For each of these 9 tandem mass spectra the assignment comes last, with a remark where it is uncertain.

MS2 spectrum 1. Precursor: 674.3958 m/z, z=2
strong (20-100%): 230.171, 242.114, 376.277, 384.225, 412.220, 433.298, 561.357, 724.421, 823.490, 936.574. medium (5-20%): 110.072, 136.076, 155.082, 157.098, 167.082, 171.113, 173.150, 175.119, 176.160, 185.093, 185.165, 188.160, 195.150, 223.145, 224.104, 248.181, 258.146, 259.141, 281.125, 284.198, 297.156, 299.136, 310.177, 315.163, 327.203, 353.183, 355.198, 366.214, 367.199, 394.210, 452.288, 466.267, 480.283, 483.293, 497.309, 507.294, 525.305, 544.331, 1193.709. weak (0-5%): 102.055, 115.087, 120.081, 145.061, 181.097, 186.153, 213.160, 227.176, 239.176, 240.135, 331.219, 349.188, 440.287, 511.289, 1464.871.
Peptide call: GPSGLLVYQGK[+229.1629]
ID confidence: secure
Ion assignments:
230.171: cleaved tag
724.421: y4
433.298: y2
823.490: y5
384.225: a5
561.357: y3
376.277: y1
242.114: b3
936.574: y6
412.220: b5
224.104: b3-H2O
394.210: b5-H2O
544.331: y3-NH3
155.082: b2
497.309: a6
136.076: imm. Y
299.136: b4
281.125: b4-H2O
355.198: PSGL internal
185.093: PS internal
525.305: b6
284.198: GLL internal
507.294: b6-H2O
167.082: PS-H2O internal
258.146: SGL internal
157.098: PS-CO internal
171.113: GL internal
1193.709: y9
185.165: LV-CO internal
227.176: LL internal
213.160: LV internal
240.135: SGL-H2O internal
145.061: SG internal

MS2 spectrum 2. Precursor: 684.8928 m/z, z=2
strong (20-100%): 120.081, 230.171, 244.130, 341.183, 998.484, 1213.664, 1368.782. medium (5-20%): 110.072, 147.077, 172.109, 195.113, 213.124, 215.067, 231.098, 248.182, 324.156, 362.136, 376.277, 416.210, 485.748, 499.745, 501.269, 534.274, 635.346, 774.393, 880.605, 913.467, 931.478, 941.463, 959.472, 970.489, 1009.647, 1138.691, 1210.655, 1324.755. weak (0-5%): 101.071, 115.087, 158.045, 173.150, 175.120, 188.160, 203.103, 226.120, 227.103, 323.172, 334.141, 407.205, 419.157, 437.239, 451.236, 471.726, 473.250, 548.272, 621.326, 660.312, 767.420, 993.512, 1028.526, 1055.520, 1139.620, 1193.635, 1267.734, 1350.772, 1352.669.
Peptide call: TEEEFK[+229.1629]K[+229.1629]
ID confidence: favoured
Ion assignments:
1368.782: precursor
230.171: cleaved tag
120.081: imm. F
1138.691: y5
376.277: y1
880.605: y3
1009.647: y4
231.098: b2
993.512: b6
203.103: a2
1267.734: y6

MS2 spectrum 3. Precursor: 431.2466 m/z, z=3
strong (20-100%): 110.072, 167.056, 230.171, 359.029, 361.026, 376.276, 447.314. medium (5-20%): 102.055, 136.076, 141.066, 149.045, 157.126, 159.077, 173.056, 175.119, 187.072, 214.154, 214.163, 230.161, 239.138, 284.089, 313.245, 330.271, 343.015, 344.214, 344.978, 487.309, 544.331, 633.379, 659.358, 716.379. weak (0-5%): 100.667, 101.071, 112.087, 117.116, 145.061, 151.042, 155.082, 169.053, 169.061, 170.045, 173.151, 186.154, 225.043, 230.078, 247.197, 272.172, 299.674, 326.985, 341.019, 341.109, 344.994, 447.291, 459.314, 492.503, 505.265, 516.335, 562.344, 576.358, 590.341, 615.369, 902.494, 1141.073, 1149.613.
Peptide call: K[+229.1629]EGDGEAK[+229.1629]
ID confidence: probable
Could also be: [+229.1629]-KEGDGEAK[+229.1629] (outside chance)
Localization is not certain.
Ion assignments (first sequence):
230.171: cleaved tag
447.314: y2
376.276: y1
102.055: imm. E
487.309: b2
659.358: b4
330.271: a1
544.331: b3
716.379: b5
633.379: y4
615.369: y4-H2O
576.358: y3
230.078: GDG internal
459.314: a2
516.335: a3

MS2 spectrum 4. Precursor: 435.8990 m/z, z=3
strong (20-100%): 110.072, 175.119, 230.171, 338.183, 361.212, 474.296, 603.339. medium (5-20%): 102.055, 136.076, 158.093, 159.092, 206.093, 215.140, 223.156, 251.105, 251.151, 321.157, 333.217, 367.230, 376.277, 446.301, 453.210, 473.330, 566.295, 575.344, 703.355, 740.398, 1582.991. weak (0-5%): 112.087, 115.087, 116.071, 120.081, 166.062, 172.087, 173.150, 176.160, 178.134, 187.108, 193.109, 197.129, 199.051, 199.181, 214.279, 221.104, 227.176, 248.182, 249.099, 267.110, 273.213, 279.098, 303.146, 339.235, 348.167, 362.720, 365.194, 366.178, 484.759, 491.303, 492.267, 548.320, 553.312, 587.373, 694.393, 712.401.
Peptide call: [+229.1629]-MLQ[+0.9840]HIDYR
ID confidence: secure
Ion assignments:
110.072: imm. H
338.183: y2
603.339: b3
230.171: cleaved tag
361.212: b1
474.296: b2
175.119: y1
575.344: a3
453.210: y3
333.217: a1
251.105: DY-CO internal
321.157: y2-NH3
136.076: imm. Y
740.398: b4
566.295: y4
223.156: HI-CO internal
158.093: y1-NH3
703.355: y5
251.151: HI internal
446.301: a2
712.401: a4
112.087: imm. R-NH3
267.110: Q[+0.9840]H internal
366.178: HID internal
279.098: DY internal
484.759: b6++

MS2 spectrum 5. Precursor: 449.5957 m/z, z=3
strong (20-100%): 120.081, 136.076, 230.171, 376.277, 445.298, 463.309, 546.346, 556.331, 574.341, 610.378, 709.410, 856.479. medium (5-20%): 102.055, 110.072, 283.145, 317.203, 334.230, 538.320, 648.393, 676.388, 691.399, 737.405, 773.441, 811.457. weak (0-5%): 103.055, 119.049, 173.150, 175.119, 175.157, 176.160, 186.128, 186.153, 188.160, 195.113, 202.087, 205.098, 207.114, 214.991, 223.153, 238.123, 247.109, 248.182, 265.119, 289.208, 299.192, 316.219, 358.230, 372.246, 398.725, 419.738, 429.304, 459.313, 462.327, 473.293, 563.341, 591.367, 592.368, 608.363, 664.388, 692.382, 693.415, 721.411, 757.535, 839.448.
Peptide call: SK[+229.1629]EYFSK[+229.1629]
ID confidence: probable
Ion assignments:
463.309: y2
136.076: imm. Y
709.410: a4
120.081: imm. F
230.171: cleaved tag
574.341: b3
376.277: y1
610.378: y3
445.298: b2
556.331: b3-H2O
546.346: a3
737.405: b4
102.055: imm. E
773.441: y4
592.368: y3-H2O
223.153: b2++

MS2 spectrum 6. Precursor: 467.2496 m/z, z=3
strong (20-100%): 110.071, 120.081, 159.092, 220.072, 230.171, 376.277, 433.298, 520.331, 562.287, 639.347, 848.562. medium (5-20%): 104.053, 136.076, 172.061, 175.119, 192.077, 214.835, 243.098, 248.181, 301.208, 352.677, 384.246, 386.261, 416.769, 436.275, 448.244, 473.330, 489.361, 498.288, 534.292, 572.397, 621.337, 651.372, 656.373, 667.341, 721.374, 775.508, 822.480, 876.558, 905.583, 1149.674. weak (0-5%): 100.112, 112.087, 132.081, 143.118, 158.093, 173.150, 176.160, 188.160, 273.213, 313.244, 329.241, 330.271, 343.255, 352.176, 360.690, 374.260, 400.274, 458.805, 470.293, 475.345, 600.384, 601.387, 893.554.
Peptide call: [+229.1629]-AM[+15.9949]NWMSGK[+229.1629] picked at isotope +1
ID confidence: secure
Ion assignments:
230.171: cleaved tag
376.277: y1
159.092: imm. W
520.331: y3
433.298: y2
562.287: b3
498.288: b3-CH4SO
301.208: b1
448.244: b2
651.372: y4
104.053: imm. M
534.292: a3
384.246: b2-CH4SO
273.213: a1

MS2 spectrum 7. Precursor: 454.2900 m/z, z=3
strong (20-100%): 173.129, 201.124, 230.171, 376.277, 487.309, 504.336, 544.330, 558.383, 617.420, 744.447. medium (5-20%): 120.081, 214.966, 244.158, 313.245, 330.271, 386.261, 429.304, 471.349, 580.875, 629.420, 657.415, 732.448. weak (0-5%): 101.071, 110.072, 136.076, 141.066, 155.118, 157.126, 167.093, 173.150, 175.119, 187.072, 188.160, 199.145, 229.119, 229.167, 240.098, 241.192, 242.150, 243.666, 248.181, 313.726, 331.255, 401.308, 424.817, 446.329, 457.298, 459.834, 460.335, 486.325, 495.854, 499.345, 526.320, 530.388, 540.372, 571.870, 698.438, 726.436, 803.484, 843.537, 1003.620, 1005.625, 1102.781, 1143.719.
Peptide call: SLK[+229.1629]ADLQK[+229.1629]
ID confidence: secure
Ion assignments:
230.171: cleaved tag
173.129: a2
376.277: y1
504.336: y2
544.330: K[+229.1629]AD internal
558.383: b3
744.447: b5
487.309: y2-NH3
201.124: b2
617.420: y3
580.875: y6++
732.448: y4
657.415: LK[+229.1629]AD internal
471.349: LK[+229.1629] internal
629.420: b4
244.158: y2-NH3++
429.304: K[+229.1629]A internal
486.325: y2-H2O
187.072: AD internal
540.372: b3-H2O
530.388: a3
101.071: imm. Q
803.484: y5
726.436: b5-H2O
571.870: y6-H2O++
1143.719: y6-NH3
229.119: DL internal
242.150: LQ internal
401.308: K[+229.1629]A-CO internal

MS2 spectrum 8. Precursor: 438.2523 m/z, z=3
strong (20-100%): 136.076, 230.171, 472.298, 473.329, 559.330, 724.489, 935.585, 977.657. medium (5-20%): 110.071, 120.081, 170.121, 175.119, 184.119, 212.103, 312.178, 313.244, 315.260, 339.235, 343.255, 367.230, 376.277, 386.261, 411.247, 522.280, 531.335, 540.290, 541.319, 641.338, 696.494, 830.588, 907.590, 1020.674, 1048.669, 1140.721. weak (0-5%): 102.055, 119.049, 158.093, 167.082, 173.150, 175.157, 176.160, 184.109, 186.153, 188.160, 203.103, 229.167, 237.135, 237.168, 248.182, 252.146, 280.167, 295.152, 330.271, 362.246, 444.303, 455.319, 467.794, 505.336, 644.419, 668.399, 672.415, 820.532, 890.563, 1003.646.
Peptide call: [+229.1629]-IESLTEVHR
ID confidence: secure
Ion assignments:
230.171: cleaved tag
559.330: b3
472.298: b2
175.119: y1
110.071: imm. H
411.247: y3
641.338: y5
540.290: y4
343.255: b1
531.335: a3
312.178: y2
541.319: b3-H2O
315.260: a1
522.280: y4-H2O
672.415: b4
102.055: imm. E
295.152: y2-NH3
644.419: a4
252.146: y6+++
158.093: y1-NH3
444.303: a2

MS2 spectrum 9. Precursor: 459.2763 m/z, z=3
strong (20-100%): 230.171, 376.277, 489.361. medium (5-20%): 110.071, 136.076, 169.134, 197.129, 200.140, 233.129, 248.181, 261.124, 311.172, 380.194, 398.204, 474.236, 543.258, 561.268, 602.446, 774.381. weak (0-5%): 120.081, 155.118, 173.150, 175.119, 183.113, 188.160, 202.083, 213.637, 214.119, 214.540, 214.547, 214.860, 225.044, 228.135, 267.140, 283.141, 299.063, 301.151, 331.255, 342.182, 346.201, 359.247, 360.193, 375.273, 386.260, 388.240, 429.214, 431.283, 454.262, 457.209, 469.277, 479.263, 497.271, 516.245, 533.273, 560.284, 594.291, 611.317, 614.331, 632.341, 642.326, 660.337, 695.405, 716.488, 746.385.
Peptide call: YPVNSVNILK[+229.1629]
ID confidence: secure
Ion assignments:
376.277: y1
489.361: y2
230.171: cleaved tag
311.172: PVN internal
136.076: imm. Y
561.268: b5
261.124: b2
398.204: PVNS internal
197.129: PV internal
169.134: PV-CO internal
543.258: b5-H2O
774.381: b7
233.129: a2
200.140: NI-CO internal
474.236: b4
602.446: y3
360.193: b3
301.151: VNS internal
342.182: b3-H2O
457.209: b4-NH3
716.488: y4
533.273: a5
202.083: NS internal
359.247: y1-NH3
283.141: VNS-H2O internal
611.317: PVNSVN internal
642.326: b6-H2O
632.341: a6
214.119: VN internal
660.337: b6
497.271: PVNSV internal
228.135: NI internal
746.385: a7

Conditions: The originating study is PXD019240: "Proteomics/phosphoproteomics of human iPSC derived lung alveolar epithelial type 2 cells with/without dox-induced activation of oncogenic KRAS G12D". Derived from Homo sapiens. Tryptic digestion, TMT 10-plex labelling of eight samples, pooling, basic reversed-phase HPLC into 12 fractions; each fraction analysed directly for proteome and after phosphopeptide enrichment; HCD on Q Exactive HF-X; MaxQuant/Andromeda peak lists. Cleaved with trypsin. Instrument | Q Exactive HF-X. The software merged each recognised isotope cluster into one peak at charge 1.